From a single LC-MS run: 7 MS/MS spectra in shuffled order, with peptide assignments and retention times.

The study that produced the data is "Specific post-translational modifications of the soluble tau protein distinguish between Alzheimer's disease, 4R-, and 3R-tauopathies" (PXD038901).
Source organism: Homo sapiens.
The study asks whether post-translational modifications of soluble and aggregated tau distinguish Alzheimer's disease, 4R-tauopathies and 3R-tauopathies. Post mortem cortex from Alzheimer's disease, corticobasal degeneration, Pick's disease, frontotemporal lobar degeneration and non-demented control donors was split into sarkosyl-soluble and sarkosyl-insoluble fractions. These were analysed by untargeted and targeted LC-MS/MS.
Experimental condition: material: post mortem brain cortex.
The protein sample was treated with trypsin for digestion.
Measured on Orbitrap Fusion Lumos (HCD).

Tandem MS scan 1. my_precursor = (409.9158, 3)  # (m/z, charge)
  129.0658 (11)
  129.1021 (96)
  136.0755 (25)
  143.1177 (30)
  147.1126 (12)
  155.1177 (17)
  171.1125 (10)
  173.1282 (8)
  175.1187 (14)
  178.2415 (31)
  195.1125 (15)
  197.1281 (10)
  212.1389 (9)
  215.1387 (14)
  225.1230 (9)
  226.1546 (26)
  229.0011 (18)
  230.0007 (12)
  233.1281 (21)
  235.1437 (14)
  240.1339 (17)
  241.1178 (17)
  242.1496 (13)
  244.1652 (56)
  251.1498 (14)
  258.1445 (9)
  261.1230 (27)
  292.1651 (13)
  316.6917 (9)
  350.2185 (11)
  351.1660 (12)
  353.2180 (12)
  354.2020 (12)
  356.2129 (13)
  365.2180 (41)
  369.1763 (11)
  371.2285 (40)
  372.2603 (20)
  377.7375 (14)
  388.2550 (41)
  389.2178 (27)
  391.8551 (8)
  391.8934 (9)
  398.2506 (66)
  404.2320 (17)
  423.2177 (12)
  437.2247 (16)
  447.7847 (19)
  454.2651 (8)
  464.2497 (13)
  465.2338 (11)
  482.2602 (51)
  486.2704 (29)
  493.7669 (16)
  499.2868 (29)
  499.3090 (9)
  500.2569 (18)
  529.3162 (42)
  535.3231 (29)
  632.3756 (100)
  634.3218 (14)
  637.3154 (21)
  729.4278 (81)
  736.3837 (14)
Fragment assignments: 729.4278 is b7 | 398.2506 is y7++ | 529.3162 is y9++ | 365.2180 is b7++ | 143.1177 is a2 | 136.0755 is imm. Y | 447.7847 is y8++ | 175.1187 is y1 | 356.2129 is b7-H2O++ | 171.1125 is b2 | 499.3090 is y4
Interpretation: AVYVPAKPARR
ID confidence: 99%
Likely co-fragmented peptide: KEIQPPYKPK/3 at m/z 409.91, with 147.1126 is y1 | 244.1652 is y2 | 258.1445 is b2 | 371.2285 is b3 | 372.2603 is y3 | 499.2868 is b4 | 535.3231 is y4 | 632.3756 is y5
Eluted at 16.3 min

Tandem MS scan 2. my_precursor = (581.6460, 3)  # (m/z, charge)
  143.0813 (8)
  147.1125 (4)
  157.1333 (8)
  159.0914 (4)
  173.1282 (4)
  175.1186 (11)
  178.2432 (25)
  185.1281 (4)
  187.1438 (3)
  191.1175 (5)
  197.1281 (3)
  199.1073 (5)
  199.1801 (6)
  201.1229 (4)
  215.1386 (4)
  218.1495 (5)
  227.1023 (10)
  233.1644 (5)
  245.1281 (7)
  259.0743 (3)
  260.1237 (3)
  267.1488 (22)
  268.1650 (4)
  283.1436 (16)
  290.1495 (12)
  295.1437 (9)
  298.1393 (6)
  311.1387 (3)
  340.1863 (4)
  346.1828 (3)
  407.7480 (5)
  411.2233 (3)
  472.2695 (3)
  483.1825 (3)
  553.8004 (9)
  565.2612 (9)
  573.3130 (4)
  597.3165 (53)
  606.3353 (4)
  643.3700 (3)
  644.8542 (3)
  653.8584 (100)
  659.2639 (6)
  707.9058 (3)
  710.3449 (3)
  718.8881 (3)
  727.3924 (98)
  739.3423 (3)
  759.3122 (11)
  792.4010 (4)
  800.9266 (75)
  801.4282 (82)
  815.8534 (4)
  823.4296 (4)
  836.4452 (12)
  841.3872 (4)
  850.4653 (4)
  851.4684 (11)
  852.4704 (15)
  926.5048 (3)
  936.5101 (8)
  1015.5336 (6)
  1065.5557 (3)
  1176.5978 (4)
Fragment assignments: 653.8584 is y10++ | 727.3924 is y11++ | 801.4282 is y12++ iso1 | 800.9266 is y12++ | 597.3165 is y9++ | 267.1488 is int. FF-CO | 290.1495 is b3 | 836.4452 is y13++ | 175.1186 is y1 | 553.8004 is y8++ | 295.1437 is int. FF | 143.0813 is b2 | 407.7480 is y6++ | 1176.5978 is y9-NH3 | 173.1282 is int. LS-CO | 201.1229 is int. LS | 644.8542 is y10-H2O++ | 926.5048 is y7-NH3 | 472.2695 is y7++
Interpretation: AAFFLSYEELLQRR
ID confidence: 99%
Eluted at 47.9 min

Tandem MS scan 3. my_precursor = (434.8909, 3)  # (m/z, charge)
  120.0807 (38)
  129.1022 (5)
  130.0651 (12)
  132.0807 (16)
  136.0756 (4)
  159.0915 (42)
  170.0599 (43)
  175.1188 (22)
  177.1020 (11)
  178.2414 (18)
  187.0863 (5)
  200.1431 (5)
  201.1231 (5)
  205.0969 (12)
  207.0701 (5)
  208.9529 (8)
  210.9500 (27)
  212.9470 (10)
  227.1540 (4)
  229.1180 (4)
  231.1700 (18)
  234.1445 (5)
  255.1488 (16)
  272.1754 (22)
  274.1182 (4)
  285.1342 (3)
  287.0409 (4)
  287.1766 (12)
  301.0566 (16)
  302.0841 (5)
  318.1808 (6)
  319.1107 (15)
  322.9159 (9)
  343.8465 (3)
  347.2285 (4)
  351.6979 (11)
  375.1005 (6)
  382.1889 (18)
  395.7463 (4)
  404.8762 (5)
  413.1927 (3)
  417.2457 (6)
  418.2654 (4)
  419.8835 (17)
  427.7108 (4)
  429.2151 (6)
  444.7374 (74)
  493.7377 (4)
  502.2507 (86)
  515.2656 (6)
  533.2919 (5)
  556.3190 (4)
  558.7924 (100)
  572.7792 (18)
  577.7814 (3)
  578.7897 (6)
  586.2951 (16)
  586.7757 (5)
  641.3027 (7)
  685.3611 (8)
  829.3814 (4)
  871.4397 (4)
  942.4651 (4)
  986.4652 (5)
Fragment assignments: 558.7924 is y8++ | 502.2507 is y7++ | 444.7374 is y6++ | 159.0915 is imm. W | 175.1188 is y1 | 272.1754 is a2 | 287.1766 is y4++ | 351.6979 is y5++ | 685.3611 is y5-NH3 | 429.2151 is parent-NH3+++ | 417.2457 is y3 | 986.4652 is y7-NH3 | 201.1231 is int. ID-CO | 493.7377 is y7-NH3++ | 556.3190 is y4-NH3 | 229.1180 is int. ID | 871.4397 is y6-NH3
Interpretation: WIDWERLER
ID confidence: 99%
Eluted at 38.7 min

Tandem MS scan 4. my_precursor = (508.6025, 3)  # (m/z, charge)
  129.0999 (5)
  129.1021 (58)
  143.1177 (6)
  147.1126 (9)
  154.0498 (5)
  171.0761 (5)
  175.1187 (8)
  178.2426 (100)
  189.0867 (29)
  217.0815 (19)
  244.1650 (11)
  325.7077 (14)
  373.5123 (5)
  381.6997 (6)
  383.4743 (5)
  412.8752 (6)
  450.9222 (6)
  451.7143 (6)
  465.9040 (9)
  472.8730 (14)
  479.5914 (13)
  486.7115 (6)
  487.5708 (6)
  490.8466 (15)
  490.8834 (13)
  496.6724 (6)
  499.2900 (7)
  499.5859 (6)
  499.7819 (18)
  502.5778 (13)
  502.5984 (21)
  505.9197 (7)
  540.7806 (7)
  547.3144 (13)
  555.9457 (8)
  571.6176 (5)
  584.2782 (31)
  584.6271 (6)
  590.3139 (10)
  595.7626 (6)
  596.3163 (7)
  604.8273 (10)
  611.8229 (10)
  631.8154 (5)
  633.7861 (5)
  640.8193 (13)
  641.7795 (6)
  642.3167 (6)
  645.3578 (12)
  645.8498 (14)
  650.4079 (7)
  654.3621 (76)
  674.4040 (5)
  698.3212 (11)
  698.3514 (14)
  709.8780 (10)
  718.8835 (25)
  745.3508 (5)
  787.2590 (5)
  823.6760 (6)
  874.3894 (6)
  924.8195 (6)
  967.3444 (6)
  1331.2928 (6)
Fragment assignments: 654.3621 is y11++ | 129.1021 is y1-H2O | 584.2782 is b10++ | 189.0867 is a2 | 718.8835 is y12++ | 502.5984 is parent-H2O+++ | 217.0815 is b2 | 325.7077 is y5++ | 645.8498 is y11-NH3++ | 547.3144 is y9++ | 640.8193 is b11++ | 479.5914 is y12+++ | 645.3578 is y11-H2O++ | 244.1650 is y2 | 604.8273 is y10++ | 709.8780 is y12-H2O++ | 147.1126 is y1 | 650.4079 is y5 | 596.3163 is y10-NH3++ | 874.3894 is b8 | 631.8154 is b11-H2O++ | 745.3508 is b7
Interpretation: SEVDRGTEHRIPK
ID confidence: 99%
Eluted at 14.8 min

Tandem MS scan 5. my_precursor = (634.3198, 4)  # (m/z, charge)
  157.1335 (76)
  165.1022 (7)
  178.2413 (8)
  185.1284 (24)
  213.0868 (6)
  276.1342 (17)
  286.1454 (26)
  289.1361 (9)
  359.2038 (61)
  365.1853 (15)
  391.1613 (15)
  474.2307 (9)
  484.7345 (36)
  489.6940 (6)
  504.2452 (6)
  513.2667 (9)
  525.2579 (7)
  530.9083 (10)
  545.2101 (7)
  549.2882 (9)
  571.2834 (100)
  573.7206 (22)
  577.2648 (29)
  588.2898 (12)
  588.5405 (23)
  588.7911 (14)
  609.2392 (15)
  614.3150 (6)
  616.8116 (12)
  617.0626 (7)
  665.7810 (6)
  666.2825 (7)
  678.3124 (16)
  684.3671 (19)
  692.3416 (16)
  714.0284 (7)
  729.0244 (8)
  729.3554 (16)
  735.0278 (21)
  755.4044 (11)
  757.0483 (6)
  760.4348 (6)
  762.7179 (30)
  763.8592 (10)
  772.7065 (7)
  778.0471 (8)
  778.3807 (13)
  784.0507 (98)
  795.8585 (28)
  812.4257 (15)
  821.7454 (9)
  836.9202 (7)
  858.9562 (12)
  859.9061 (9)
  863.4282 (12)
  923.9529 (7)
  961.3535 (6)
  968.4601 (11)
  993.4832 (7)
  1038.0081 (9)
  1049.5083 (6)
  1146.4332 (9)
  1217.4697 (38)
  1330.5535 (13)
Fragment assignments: 784.0507 is y20+++ | 157.1335 is a2 | 577.2648 is y5 | 795.8585 is y14++ | 185.1284 is b2 | 588.5405 is y20++++ iso1 | 735.0278 is y19+++ | 678.3124 is y6 | 692.3416 is y18+++ | 365.1853 is y3 | 391.1613 is int. FQD | 588.7911 is y20++++ iso2 | 588.2898 is y20++++ | 863.4282 is y8 | 530.9083 is y14+++ | 763.8592 is y14-CH4SO++ | 289.1361 is y5++ | 859.9061 is y15++ | 821.7454 is y21+++ | 1038.0081 is y18++ | 513.2667 is y5-CH4SO | 923.9529 is y16++ | 525.2579 is y9++ | 614.3150 is y6-CH4SO | 1049.5083 is y9 | 504.2452 is int. LFQD
Interpretation: ALFQDIKKPAEDEWGKTPDAM[Oxidation]K
ID confidence: 99%
Eluted at 30.1 min

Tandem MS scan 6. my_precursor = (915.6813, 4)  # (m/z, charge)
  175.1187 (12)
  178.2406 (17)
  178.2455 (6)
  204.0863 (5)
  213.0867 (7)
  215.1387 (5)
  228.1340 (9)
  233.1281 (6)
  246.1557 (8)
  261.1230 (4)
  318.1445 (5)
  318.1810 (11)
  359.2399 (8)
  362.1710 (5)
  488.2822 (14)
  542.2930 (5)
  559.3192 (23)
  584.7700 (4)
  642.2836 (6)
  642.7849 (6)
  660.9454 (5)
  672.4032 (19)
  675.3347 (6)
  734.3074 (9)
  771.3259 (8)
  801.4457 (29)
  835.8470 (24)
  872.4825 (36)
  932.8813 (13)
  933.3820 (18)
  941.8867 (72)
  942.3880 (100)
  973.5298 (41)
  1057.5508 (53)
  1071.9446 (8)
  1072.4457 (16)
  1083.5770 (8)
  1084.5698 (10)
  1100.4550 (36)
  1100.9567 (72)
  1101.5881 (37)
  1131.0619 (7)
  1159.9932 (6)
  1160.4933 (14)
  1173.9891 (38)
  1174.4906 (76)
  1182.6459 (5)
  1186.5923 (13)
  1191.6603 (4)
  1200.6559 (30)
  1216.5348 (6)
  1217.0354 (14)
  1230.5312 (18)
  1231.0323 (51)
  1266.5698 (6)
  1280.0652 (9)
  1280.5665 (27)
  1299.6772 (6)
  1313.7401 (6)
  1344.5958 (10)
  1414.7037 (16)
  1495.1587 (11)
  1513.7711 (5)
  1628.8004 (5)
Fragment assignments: 942.3880 is b17++ iso1 | 1174.4906 is b21++ iso1 | 1100.9567 is b20++ iso1 | 941.8867 is b17++ | 1231.0323 is b22++ iso1 | 973.5298 is y9 | 1173.9891 is b21++ | 1101.5881 is y10 | 1100.4550 is b20++ | 872.4825 is y8 | 1200.6559 is y11 | 801.4457 is y7 | 1280.5665 is b23++ iso1 | 835.8470 is b15++ | 559.3192 is y5 | 672.4032 is y6 | 933.3820 is b17-NH3++ | 1230.5312 is b22++ | 1072.4457 is b19++ iso1 | 488.2822 is y4 | 932.8813 is b17-H2O++ | 175.1187 is y1 | 318.1810 is int. GFI | 1084.5698 is y10-NH3 | 1280.0652 is b23++ | 228.1340 is int. VQ | 771.3259 is b14++ | 1083.5770 is y10-H2O | 1071.9446 is b19++ | 359.2399 is y3 | 246.1557 is y2 | 213.0867 is int. PD | 642.7849 is b12++ iso1 | 1313.7401 is y12 | 642.2836 is b12++ | 233.1281 is int. PY-CO | 318.1445 is int. PYG | 1182.6459 is y11-H2O | 542.2930 is y5-NH3 | 261.1230 is int. PY | 584.7700 is b11++
Interpretation: SRAPGPRDTDDDEEEPDPYGFIVQTAEIAEIAR
ID confidence: 99%
Eluted at 50.6 min

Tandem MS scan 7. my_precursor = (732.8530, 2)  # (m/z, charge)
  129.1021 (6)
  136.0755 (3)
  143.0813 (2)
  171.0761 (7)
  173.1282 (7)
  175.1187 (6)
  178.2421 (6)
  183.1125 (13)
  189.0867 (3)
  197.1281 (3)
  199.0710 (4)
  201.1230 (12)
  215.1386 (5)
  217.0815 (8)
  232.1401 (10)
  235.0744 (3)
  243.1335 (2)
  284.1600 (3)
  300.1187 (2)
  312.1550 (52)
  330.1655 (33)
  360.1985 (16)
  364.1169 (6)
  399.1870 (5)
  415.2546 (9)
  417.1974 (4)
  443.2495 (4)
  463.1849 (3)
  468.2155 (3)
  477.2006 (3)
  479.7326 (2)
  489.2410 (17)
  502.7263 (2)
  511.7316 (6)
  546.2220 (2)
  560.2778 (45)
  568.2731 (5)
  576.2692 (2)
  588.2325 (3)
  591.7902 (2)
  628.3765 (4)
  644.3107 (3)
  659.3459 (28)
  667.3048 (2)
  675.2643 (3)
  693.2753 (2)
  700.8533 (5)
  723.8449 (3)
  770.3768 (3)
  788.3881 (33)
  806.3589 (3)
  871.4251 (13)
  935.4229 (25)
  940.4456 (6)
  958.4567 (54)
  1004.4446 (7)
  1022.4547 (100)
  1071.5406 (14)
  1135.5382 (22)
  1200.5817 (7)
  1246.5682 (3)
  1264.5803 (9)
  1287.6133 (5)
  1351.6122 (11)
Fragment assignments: 1022.4547 is y9 | 958.4567 is b9-H2O | 312.1550 is b3-H2O | 560.2778 is y5 | 788.3881 is y7 | 330.1655 is b3 | 659.3459 is y6 | 935.4229 is y8 | 1135.5382 is y10 | 489.2410 is y4 | 360.1985 is y3 | 1071.5406 is y10-CH4SO | 871.4251 is y8-CH4SO | 183.1125 is b2-H2O | 201.1230 is b2 | 1351.6122 is y12 | 232.1401 is y2 | 1264.5803 is y11 | 415.2546 is a4 | 217.0815 is int. SE | 173.1282 is a2 | 1004.4446 is y9-H2O | 1200.5817 is y11-CH4SO | 364.1169 is int. SM[Oxidation]E | 511.7316 is y9++ | 175.1187 is y1 | 1287.6133 is y12-CH4SO | 568.2731 is y10++ | 215.1386 is int. EI-CO | 700.8533 is parent-CH4SO++ | 443.2495 is b4 | 199.0710 is int. SE-H2O | 417.1974 is int. SEIS | 235.0744 is int. SM[Oxidation] | 463.1849 is int. SM[Oxidation]EV | 723.8449 is parent-H2O++ | 189.0867 is int. SE-CO | 468.2155 is y8++ | 806.3589 is b7 | 770.3768 is y7-H2O | 477.2006 is int. EISM[Oxidation] | 1246.5682 is y11-H2O | 243.1335 is int. EI | 479.7326 is y9-CH4SO++ | 502.7263 is y9-H2O++ | 667.3048 is y12-H2O++
Interpretation: ISEISM[Oxidation]EVAEQGR
ID confidence: 99%
Eluted at 25.7 min